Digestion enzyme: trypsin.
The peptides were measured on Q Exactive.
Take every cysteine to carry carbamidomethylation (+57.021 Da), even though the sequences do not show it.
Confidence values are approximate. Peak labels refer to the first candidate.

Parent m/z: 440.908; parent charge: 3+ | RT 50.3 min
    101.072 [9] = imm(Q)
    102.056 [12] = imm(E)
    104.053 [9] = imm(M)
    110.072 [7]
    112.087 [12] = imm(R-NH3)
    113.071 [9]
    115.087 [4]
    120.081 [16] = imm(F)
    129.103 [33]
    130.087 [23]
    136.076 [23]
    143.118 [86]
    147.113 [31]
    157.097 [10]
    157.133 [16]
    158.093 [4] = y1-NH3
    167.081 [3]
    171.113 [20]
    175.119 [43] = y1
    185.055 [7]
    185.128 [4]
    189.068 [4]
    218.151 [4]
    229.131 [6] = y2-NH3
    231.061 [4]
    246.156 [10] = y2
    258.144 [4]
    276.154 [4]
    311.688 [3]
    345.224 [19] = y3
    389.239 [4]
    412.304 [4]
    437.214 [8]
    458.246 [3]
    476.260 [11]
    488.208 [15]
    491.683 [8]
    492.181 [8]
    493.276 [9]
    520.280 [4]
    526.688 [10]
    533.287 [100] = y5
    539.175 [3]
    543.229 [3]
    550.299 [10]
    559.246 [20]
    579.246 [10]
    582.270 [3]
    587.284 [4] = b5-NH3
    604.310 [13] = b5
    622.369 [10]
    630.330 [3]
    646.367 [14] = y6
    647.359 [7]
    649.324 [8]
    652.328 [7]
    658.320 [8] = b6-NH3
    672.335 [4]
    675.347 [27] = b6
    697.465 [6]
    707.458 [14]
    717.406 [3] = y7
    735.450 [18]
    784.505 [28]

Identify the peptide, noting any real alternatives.
KAFEQAIGMVAR
P(correct): 0.99
Could also be: none

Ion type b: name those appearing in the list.
b5 and b6.

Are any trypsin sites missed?
1, C-terminal to K1.